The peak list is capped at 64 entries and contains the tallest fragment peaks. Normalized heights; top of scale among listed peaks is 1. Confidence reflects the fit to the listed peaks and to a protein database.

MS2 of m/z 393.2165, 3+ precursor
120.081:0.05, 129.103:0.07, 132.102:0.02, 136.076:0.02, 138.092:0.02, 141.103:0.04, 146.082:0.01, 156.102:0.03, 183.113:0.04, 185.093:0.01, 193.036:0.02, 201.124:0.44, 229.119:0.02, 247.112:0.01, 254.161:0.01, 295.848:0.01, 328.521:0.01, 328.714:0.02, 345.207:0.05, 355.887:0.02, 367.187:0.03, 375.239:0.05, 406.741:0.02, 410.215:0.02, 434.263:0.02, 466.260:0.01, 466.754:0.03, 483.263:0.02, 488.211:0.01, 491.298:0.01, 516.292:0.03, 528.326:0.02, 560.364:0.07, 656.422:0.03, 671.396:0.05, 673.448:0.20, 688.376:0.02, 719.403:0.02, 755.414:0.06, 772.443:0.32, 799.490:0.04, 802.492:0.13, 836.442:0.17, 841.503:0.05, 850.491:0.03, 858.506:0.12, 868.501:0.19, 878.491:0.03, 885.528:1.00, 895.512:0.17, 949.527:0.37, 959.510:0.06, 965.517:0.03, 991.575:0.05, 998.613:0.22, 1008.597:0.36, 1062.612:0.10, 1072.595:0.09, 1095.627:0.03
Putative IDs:
#1 DLM[Oxidation]EKRRTL (prob. 99%)
Modified residues: oxidation on M3
Elemental formula: C48H88N16O16S
Error: -0.7 ppm
Backbone bonds with an ion: 5 of 8
Protein match: Probable ATP-dependent RNA helicase DDX23 (DDX23, Q9BUQ8)
Location: 322-330
Organism: Homo sapiens
Neutral mass: 1176.628 Da
Assignments:
y1 132.10
y5 673.45
y6 802.49
y7 949.53
y8 1062.61
b2 229.12
y4-NH3 528.33
y5-NH3 656.42
y5-NH3²⁺ 328.71
y7-CH4SO 885.53
y7-H2O²⁺ 466.26
y7-NH3²⁺ 466.75
y8-CH4SO 998.61
a2 201.12

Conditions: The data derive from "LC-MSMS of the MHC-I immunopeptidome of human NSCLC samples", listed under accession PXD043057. This sample is of Homo sapiens origin. Sample details: material: lung tumor tissue; clinical group: non-small cell lung carcinoma; extract: MHC class I immunoprecipitation (W6/32), eluted peptides. Was there a digestion step? No, the peptides were measured without protease treatment. What were the spectra measured on? orbitrap.